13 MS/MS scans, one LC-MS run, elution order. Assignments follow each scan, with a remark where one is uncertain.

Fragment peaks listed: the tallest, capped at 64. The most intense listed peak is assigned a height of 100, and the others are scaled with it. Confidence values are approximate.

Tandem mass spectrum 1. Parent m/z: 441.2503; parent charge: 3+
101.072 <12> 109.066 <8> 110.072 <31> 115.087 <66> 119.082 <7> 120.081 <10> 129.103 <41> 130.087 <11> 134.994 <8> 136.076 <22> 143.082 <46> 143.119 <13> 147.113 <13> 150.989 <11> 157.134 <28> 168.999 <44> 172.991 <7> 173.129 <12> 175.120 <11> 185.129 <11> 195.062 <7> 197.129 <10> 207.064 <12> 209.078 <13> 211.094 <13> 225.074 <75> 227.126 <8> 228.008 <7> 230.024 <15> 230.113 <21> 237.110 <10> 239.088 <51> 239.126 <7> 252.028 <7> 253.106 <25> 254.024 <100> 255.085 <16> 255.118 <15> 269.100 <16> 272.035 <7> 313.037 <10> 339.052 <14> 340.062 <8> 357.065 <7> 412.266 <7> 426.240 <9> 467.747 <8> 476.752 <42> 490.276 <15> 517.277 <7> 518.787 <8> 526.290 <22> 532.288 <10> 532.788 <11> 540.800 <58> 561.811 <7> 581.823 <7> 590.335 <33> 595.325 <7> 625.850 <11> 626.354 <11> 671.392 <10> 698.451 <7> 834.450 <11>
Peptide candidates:
- AAVTQYATGRRK 0.95
PTMs: none; Calculated monoisotopic mass: 1320.7262 Da; Precursor mass error: +2.1 ppm; Neutral mass: 1320.729 Da; Order taken from the database: Q5-R11
Fragment matches: Q immonium = 101.072, a2 = 115.087, y1-H2O = 129.103, y1-NH3 = 130.087, Y immonium = 136.076, b2 = 143.082, y1 = 147.113, ATG internal = 230.113, y8^2 = 490.276, y9-NH3^2 = 532.288, y9-NH3^2+i = 532.788, y9^2 = 540.800, y10-NH3^2 = 581.823, y10^2 = 590.335, y11^2 = 625.850, y11^2+i = 626.354, y6-NH3 = 671.392, y7-NH3 = 834.450

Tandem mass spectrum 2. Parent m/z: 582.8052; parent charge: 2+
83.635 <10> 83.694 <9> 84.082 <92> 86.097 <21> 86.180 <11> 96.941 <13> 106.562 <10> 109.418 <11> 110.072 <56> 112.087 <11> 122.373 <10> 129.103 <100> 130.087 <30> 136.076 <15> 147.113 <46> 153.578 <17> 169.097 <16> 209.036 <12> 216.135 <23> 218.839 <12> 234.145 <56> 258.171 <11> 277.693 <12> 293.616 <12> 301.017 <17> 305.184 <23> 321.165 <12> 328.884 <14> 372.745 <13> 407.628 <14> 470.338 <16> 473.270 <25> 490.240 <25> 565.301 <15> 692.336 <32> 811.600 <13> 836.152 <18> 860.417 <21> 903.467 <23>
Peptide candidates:
- RFADTTPAASK 0.95
PTMs: none; Calculated monoisotopic mass: 1163.5935 Da; Precursor mass error: +2.0 ppm; Neutral mass: 1163.596 Da; Order taken from the database: R1-D4, P7-A8
Fragment matches: K-NH3 immonium = 84.082, R-NH3 immonium = 112.087, y1-H2O = 129.103, y1-NH3 = 130.087, y1 = 147.113, y2-H2O = 216.135, y2 = 234.145, y3 = 305.184, y5 = 473.270, b4 = 490.240, b6 = 692.336, b8 = 860.417

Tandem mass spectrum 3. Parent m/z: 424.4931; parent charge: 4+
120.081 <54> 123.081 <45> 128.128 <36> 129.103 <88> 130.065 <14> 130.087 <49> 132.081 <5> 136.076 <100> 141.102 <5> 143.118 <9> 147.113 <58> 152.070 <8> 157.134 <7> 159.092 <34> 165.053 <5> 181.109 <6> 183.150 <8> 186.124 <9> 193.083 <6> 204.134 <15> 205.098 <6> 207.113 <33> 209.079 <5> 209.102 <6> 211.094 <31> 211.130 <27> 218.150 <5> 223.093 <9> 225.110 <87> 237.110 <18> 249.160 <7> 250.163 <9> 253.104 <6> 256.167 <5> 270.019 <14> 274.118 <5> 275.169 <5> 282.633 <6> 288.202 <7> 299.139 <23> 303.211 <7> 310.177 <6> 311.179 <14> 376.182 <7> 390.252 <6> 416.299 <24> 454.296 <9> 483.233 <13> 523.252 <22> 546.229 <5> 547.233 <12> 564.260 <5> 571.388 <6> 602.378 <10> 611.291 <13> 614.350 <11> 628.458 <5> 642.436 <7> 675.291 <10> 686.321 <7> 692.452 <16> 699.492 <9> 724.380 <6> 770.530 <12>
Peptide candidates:
- M[Oxidation]RQDQIHAALRIVK 0.95
PTMs: oxidation on M1; Calculated monoisotopic mass: 1693.9410 Da; Precursor mass error: +1.4 ppm; Neutral mass: 1693.943 Da; Order taken from the database: M1-D4, L10-V13
Fragment matches: y1-H2O = 129.103, y1-NH3 = 130.087, y1 = 147.113, b4^2 = 274.118, y8^2 = 454.296, b4-CH4SO = 483.233, b4 = 547.233, b5-CH4SO = 611.291, y5 = 628.458, b5 = 675.291, y6 = 699.492, b6-CH4SO = 724.380, y7 = 770.530

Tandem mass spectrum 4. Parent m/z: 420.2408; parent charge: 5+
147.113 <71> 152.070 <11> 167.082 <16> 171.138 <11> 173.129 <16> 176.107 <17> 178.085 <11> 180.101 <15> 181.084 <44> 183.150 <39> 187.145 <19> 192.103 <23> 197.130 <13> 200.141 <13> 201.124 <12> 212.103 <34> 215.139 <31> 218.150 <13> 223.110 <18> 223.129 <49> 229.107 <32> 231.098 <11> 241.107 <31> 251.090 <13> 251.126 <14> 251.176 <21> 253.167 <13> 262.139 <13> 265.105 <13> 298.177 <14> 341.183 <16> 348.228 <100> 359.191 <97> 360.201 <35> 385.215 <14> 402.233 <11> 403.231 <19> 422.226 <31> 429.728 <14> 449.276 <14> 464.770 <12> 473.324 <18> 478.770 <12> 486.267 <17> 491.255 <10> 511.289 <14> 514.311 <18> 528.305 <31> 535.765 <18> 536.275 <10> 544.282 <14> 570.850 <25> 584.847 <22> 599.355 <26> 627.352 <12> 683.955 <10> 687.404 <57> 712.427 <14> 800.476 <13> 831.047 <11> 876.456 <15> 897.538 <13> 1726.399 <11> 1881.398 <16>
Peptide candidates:
- IELRDYKAPNPISLKPDK 0.90
PTMs: none; Calculated monoisotopic mass: 2096.1630 Da; Precursor mass error: +2.2 ppm; Neutral mass: 2096.168 Da; Order taken from the database: I1-D5, Y6-N10, S13-K15
Fragment matches: y1 = 147.113, y3^2 = 180.101, a2 = 215.139, y2 = 262.139, PIS internal = 298.177, y3-H2O = 341.183, y3 = 359.191, y8^2 = 449.276, b8-H2O^2 = 486.267, a5 = 599.355, b5 = 627.352, y6 = 687.404, y7 = 800.476, y8 = 897.538

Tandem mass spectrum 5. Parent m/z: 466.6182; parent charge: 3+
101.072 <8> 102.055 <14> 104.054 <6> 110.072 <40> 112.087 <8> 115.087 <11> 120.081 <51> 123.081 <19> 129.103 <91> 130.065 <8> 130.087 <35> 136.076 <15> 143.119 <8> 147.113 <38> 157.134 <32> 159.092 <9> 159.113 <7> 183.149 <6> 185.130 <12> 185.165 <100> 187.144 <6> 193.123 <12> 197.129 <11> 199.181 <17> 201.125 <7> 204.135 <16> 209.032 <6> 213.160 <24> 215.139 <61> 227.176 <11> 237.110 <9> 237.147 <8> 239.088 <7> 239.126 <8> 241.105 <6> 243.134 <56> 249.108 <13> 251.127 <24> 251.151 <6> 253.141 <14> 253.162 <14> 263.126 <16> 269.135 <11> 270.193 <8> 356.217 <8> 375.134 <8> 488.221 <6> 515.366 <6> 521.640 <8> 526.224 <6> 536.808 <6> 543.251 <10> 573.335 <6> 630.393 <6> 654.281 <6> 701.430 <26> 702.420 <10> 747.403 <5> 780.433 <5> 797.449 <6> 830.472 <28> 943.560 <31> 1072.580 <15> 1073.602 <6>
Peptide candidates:
- VILELEGERLVK 0.99
PTMs: none; Calculated monoisotopic mass: 1396.8290 Da; Precursor mass error: +2.7 ppm; Neutral mass: 1396.833 Da; Order taken from the database: V1-I2, G7-E8, R9-V11
Fragment matches: E immonium = 102.055, R-NH3 immonium = 112.087, y1-H2O = 129.103, y1-NH3 = 130.087, y1 = 147.113, a2 = 185.165, b2 = 213.160, ILE internal = 356.217, y4 = 515.366, y9^2 = 536.808, y6 = 701.430, y7 = 830.472, y8 = 943.560

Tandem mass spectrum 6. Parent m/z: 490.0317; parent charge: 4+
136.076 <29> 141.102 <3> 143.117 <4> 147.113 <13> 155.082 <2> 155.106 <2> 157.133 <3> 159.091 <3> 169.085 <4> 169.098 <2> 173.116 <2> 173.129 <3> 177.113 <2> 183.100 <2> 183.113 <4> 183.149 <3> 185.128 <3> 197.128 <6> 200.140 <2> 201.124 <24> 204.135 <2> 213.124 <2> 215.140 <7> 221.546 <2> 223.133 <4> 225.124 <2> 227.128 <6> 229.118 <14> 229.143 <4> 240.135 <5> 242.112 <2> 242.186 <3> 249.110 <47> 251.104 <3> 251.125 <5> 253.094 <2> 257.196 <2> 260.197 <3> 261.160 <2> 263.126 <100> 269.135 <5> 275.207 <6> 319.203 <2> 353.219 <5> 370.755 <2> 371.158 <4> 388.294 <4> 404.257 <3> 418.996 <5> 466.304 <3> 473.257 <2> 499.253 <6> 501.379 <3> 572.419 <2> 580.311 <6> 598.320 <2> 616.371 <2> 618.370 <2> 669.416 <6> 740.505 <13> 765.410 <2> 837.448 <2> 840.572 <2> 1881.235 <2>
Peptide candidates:
- VELDYPGSEKVPAALLKK 0.90
PTMs: none; Calculated monoisotopic mass: 1956.0932 Da; Precursor mass error: +2.3 ppm; Neutral mass: 1956.098 Da; Order taken from the database: V1-E2, L3-Y5, P6-V11, P12-A13
Fragment matches: Y immonium = 136.076, y1 = 147.113, a2 = 201.124, b2 = 229.118, PAA internal = 240.135, PGS internal = 242.112, y2-H2O = 257.196, y2 = 275.207, PAAL internal = 353.219, y7^2 = 370.755, PGSE internal = 371.158, y3 = 388.294, PAALL internal = 466.304, PGSEK internal = 499.253, y4 = 501.379, y5 = 572.419, PGSEKV internal = 598.320, y13^2 = 669.416, y7 = 740.505

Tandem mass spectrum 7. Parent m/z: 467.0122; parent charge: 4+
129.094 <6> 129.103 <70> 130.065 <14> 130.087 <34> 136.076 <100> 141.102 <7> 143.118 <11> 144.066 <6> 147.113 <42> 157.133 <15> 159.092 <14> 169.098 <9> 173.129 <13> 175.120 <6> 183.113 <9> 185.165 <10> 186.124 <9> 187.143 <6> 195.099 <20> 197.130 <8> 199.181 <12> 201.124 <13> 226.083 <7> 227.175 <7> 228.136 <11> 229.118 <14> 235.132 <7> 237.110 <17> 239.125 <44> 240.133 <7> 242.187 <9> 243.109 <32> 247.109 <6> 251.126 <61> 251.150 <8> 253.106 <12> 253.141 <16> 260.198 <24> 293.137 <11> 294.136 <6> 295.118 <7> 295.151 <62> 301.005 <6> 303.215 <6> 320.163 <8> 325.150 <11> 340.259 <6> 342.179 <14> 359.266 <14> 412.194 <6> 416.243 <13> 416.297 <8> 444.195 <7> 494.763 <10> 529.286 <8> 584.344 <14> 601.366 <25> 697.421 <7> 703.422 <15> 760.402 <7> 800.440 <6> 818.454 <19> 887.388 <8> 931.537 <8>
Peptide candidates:
- M[Oxidation]KAKEGVVEYLNQVLK 0.90
PTMs: oxidation on M1; Calculated monoisotopic mass: 1864.0128 Da; Precursor mass error: +3.7 ppm; Neutral mass: 1864.020 Da; Order taken from the database: M1-V7, V8-E9, Y10-L11, N12-Q13
Fragment matches: y1-H2O = 129.103, y1-NH3 = 130.087, Y immonium = 136.076, y1 = 147.113, y2-H2O = 242.187, y2 = 260.198, NQV internal = 342.179, y3 = 359.266, b9^2 = 494.763, y5-NH3 = 584.344, y5 = 601.366, y6-NH3 = 697.421, b7 = 760.402

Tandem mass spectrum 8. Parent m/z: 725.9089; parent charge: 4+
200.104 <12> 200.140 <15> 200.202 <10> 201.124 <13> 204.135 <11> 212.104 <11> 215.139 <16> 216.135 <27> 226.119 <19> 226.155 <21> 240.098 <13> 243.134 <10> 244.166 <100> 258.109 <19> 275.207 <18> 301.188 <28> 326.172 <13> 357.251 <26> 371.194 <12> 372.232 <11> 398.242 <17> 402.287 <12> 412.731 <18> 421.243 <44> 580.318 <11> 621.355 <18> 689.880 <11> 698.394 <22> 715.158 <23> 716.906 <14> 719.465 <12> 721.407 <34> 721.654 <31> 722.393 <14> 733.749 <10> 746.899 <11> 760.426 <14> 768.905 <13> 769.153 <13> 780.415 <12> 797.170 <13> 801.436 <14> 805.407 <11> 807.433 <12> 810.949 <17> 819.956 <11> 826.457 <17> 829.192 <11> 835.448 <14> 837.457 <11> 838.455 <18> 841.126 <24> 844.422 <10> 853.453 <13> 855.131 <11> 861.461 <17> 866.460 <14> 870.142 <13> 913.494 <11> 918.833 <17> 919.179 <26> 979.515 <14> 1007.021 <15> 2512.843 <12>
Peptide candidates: no confident match
Neutral mass: 2899.606 Da

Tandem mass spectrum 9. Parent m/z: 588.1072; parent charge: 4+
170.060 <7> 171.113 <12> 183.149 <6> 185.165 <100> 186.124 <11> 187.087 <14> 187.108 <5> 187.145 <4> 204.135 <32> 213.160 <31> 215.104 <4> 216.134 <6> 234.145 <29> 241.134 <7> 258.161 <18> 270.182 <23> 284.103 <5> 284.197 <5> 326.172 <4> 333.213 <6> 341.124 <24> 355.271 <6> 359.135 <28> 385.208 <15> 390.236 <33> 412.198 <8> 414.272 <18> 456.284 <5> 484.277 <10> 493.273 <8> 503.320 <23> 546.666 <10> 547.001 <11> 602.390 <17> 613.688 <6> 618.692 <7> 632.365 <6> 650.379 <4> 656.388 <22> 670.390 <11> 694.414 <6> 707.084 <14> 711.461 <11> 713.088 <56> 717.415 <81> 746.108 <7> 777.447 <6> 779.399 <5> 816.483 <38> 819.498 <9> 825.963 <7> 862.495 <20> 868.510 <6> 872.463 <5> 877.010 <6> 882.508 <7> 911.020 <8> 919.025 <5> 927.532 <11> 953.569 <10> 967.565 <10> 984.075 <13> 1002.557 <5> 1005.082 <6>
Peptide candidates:
- LVGILTDTDIVRRAVAGGKPLGK 0.90
PTMs: none; Calculated monoisotopic mass: 2348.3904 Da; Precursor mass error: +4.0 ppm; Neutral mass: 2348.400 Da; Order taken from the database: T8-D9, I10-K19, P20-L21, G22-K23
Fragment matches: a2 = 185.165, y2-H2O = 186.124, y2-NH3 = 187.108, y2 = 204.135, b2 = 213.160, b3 = 270.182, GIL internal = 284.197, y4 = 414.272, y16^3 = 546.666, y16^3+i = 547.001, y18^3 = 618.692, y19^3 = 656.388, b7-H2O = 694.414, y14^2 = 711.461, y21^3 = 713.088, y22^3 = 746.108, y16^2 = 819.498, y17^2 = 877.010, y18-NH3^2 = 919.025, y18^2 = 927.532, y19^2 = 984.075

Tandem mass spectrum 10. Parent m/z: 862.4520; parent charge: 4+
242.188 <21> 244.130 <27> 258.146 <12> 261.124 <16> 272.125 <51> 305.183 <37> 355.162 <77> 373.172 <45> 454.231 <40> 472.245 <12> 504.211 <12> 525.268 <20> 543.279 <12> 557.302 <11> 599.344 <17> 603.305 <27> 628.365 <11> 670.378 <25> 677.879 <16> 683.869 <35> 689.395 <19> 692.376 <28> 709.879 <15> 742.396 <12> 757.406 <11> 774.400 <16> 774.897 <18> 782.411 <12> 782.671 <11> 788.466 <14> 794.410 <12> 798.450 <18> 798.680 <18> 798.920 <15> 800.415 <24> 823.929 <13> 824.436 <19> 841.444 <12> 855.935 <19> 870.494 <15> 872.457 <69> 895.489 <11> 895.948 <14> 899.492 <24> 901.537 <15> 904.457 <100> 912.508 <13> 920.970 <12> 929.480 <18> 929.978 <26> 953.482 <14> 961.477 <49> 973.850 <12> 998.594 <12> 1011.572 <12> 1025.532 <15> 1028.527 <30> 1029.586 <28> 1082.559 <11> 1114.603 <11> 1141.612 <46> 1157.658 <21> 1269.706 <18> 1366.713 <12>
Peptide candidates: no confident match
Neutral mass: 3445.779 Da

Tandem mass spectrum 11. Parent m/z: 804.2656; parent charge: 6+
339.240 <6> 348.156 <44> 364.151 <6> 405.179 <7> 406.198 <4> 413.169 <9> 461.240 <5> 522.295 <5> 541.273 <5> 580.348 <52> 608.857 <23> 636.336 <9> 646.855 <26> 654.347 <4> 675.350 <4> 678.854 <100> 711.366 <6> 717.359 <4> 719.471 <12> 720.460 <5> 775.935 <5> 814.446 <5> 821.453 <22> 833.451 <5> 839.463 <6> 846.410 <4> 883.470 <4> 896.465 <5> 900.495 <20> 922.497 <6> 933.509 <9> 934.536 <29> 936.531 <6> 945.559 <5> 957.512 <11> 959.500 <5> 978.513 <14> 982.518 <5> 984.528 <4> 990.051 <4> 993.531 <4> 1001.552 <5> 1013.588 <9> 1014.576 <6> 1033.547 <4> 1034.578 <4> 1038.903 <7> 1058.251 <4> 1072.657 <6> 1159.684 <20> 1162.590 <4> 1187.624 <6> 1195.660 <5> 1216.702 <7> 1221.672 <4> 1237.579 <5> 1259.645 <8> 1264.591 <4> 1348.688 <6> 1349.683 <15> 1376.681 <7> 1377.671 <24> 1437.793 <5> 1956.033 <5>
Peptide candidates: unknown
Neutral mass: 4819.550 Da

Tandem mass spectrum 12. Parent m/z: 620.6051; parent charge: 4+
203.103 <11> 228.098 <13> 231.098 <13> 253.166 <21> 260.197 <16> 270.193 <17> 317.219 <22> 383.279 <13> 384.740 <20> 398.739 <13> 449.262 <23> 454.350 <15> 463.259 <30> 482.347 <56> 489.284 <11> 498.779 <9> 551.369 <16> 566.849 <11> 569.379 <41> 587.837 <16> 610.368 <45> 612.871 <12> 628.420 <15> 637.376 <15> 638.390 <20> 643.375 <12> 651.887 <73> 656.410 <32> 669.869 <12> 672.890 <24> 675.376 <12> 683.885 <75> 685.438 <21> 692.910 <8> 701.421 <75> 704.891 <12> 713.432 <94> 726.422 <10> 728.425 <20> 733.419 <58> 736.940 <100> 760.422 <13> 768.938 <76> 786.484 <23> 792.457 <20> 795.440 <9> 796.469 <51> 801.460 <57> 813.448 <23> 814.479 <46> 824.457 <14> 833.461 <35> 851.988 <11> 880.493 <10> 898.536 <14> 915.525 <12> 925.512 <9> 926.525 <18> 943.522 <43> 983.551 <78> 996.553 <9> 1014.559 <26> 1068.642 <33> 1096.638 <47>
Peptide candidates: no confident match
Neutral mass: 2478.391 Da

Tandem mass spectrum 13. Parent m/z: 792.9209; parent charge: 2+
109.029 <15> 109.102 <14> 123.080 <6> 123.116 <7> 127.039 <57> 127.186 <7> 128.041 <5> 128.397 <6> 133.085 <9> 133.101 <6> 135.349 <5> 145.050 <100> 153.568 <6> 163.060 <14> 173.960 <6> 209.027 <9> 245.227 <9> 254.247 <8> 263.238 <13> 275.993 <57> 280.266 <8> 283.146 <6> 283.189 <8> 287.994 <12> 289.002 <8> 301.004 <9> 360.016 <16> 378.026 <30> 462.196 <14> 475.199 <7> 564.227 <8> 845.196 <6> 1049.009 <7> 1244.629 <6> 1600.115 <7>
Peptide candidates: none found
Neutral mass: 1583.827 Da

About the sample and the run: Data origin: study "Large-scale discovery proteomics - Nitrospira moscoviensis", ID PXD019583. Sample source (organism): Nitrospira moscoviensis. Sample details: strain: M-1; genome: NZ_CP011801.1; material: cells; medium: NOB mineral salts medium with nitrite; setting: membrane bioreactor, steady state; extract: membrane protein fraction (DDM solubilised). The proteins had been digested by trypsin. Mass spectrometer: Q Exactive.